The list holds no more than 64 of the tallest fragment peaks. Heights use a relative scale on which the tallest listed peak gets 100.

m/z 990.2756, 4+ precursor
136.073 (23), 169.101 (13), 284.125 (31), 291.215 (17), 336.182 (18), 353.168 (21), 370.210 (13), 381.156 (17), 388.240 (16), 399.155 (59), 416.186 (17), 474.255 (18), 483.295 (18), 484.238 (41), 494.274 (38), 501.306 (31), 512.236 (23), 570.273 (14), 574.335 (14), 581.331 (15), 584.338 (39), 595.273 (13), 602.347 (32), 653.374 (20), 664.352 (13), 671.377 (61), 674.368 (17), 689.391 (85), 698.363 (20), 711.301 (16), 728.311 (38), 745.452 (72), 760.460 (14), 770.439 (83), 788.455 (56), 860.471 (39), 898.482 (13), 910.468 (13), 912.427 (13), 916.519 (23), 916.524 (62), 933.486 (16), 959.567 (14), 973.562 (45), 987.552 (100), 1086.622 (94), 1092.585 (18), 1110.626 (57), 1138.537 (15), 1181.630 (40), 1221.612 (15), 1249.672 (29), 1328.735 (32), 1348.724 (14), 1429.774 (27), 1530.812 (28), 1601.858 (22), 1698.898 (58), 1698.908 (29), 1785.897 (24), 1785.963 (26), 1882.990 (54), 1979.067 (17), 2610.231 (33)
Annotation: 745.45 (y7) | 860.47 (y8 +D) | 973.56 (y9 +L) | 1110.63 (y10 +H) | 1328.74 (y12 +FA) | 1429.77 (y13 +T) | 1530.81 (y14 +T) | 1601.86 (y15 +A) | 1698.91 (y16 +P) | 1785.96 (y17 +S) | 1882.99 (y18 +P) | 1221.61 (y23^2+) | 1785.90 (y34^2+) | 501.31 (b4) | 689.39 (b6 +TS) | 788.46 (b7 +V) | 916.52 (b8 +Q) | 987.55 (b9 +A) | 1086.62 (b10 +V) | 1249.67 (b11 +Y) | 933.49 (y18-NH3^2+) | 483.30 (b4-H2O) | 584.34 (b5-H2O) | 671.38 (b6-H2O) | 770.44 (b7-H2O) | 760.46 (a7) | 284.13 (internal PAD) | 512.24 (internal PADDL) | 136.07 (immonium Y)
Plausible peptides:
1) [iTRAQ4plex]-VGSITSVQAVYVPADDLTDPSPATTFAHLDATVVLSR (prob. 99%)
PTMs: an iTRAQ 4-plex tag on the N-terminus
Calculated mass: 3957.0493 Da
Precursor error: +6.1 ppm
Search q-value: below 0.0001
Residues the ladder does not order: V1-S3, T5-S6, V12-A14, D15-D19, F26-A27, A31-R37

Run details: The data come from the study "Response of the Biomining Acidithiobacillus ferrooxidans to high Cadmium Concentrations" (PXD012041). The sample originates from Acidithiobacillus ferrooxidans ATCC 53993. Sample details: strain: ATCC 53993; material: cells; itraq mix: control (114), adapted to 100 mM CdSO4 (115), 60 min shock in 75 mM CdSO4 (116). Protease for the digest: trypsin. The experiment used TripleTOF 5600 as its mass spectrometer.